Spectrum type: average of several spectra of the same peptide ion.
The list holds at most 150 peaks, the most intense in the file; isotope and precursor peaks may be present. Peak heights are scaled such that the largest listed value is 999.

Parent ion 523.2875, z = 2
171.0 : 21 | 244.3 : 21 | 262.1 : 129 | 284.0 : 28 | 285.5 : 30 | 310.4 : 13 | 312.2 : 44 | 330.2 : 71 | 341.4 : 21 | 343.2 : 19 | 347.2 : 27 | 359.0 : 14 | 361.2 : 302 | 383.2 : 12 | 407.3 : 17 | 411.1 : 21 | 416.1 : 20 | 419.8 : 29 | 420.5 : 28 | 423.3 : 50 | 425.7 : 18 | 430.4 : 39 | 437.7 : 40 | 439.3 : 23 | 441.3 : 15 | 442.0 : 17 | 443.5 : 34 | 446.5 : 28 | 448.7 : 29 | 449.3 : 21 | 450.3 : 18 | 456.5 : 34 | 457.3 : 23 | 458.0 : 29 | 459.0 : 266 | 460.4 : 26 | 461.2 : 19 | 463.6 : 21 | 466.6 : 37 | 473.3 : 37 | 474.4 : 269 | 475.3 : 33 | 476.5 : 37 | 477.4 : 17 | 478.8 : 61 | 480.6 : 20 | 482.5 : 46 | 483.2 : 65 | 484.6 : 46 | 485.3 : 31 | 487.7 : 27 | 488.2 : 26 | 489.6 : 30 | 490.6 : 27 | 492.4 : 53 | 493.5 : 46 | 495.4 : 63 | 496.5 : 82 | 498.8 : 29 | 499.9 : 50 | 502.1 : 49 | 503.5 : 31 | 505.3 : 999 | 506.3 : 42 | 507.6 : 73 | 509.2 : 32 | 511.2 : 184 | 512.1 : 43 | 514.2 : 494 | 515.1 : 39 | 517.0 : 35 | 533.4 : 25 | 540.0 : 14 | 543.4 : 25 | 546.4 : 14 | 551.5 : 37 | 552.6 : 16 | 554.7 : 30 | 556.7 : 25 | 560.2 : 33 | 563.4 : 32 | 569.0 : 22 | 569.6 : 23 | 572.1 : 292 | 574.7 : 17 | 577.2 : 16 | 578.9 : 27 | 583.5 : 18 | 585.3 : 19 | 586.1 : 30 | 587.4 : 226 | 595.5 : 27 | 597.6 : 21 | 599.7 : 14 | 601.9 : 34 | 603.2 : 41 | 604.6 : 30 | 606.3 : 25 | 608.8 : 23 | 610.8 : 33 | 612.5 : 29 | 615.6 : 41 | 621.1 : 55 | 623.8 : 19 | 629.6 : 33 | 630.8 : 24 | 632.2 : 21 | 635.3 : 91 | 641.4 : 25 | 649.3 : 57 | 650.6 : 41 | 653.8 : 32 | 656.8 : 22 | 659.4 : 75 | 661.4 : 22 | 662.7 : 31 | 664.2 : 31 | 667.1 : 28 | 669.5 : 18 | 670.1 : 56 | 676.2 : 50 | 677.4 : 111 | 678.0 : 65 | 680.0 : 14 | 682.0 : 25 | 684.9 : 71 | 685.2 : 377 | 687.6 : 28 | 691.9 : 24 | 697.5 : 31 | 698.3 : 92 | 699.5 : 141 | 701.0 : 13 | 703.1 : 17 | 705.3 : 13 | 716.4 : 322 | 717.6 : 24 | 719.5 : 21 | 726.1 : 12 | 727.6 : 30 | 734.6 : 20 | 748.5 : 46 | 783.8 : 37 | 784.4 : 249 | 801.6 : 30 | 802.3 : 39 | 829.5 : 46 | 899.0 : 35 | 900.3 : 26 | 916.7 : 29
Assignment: ESLELLWR, confident
Elemental formula: C48H76N12O14
Monoisotopic mass: 1044.5604 Da
Intensity explained: 34%
Bond coverage: 5 of 7
Source protein: Uncharacterized protein C11E3.14 (SPAC11E3.14, O13693)
Taxon: Schizosaccharomyces pombe
Order taken from the database: E1-S2, W7-R8
Fragment annotation: 330.2 is b3, 361.2 is y2, 459.0 is y7++ or b4, 474.4 is y3, 475.3 is y3 iso1, 514.2 is prec-H2O++, 572.1 is b5, 587.4 is y4, 685.2 is b6, 698.3 is y5-H2O, 699.5 is y5-NH3, 716.4 is y5, 717.6 is y5 iso1, 829.5 is y6

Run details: This one is from Schizosaccharomyces pombe. MS/MS fragmentation: CID. The fragment scans are low resolution (about ±0.5 m/z).